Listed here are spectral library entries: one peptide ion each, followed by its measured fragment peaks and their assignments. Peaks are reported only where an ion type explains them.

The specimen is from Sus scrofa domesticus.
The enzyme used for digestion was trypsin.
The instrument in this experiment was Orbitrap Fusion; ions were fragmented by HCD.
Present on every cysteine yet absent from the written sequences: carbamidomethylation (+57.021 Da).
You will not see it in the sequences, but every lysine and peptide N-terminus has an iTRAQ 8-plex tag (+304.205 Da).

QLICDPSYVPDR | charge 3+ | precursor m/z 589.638
133.043 = 12 [C(cam) immonium]
136.076 = 30 [Y immonium]
157.097 = 13 [int PS-CO]
175.119 = 38 [y1]
185.093 = 9 [int PS]
276.066 = 10 [int CD]
330.144 = 7 [int PSY-H2O]
348.155 = 9 [int PSY]
370.172 = 21 [y3-NH3]
387.199 = 29 [y3]
433.267 = 100 [b1]
486.268 = 13 [y4]
518.359 = 15 [a2]
546.351 = 64 [b2]
649.333 = 17 [y5]
659.435 = 16 [b3]
736.364 = 26 [y6]
815.406 = 9 [y7-H2O]
833.417 = 65 [y7]
934.494 = 12 [b5]
Assignment confidence: 99%

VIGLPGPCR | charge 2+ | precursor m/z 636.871
175.119 = 26 [y1]
258.091 = 8 [int PC]
376.281 = 23 [a1]
404.276 = 94 [b1]
412.165 = 8 [int PGPC]
415.176 = 24 [y3-NH3]
472.198 = 11 [y4-NH3]
489.222 = 9 [y4]
517.361 = 16 [b2]
569.250 = 74 [y5-NH3]
574.382 = 31 [b3]
586.277 = 77 [y5]
687.467 = 17 [b4]
699.362 = 8 [y6]
756.383 = 61 [y7]
869.467 = 100 [y8]
Assignment confidence: 99%

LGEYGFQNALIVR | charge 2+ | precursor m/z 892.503
136.076 = 11 [Y immonium]
175.119 = 81 [y1]
257.162 = 13 [y2-NH3]
274.188 = 19 [y2]
387.272 = 15 [y3]
418.293 = 100 [b1]
475.315 = 31 [b2]
500.356 = 11 [y4]
571.395 = 15 [y5]
576.364 = 17 [a3]
604.357 = 43 [b3]
685.439 = 15 [y6]
767.423 = 15 [b4]
813.497 = 17 [y7]
824.445 = 23 [b5]
960.566 = 11 [y8]
971.513 = 14 [b6]
1017.587 = 39 [y9]
1180.651 = 43 [y10]
1309.695 = 14 [y11]
1366.715 = 89 [y12]
Assignment confidence: 99%

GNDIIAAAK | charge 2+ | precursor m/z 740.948
362.229 = 19 [b1]
451.314 = 43 [y1]
476.272 = 17 [b2]
522.352 = 15 [y2]
591.300 = 100 [b3]
593.389 = 14 [y3]
664.422 = 16 [y4]
676.393 = 8 [a4]
704.383 = 57 [b4]
817.468 = 37 [b5]
888.502 = 32 [b6]
959.543 = 16 [b7]
1030.575 = 12 [b8]
Assignment confidence: 99%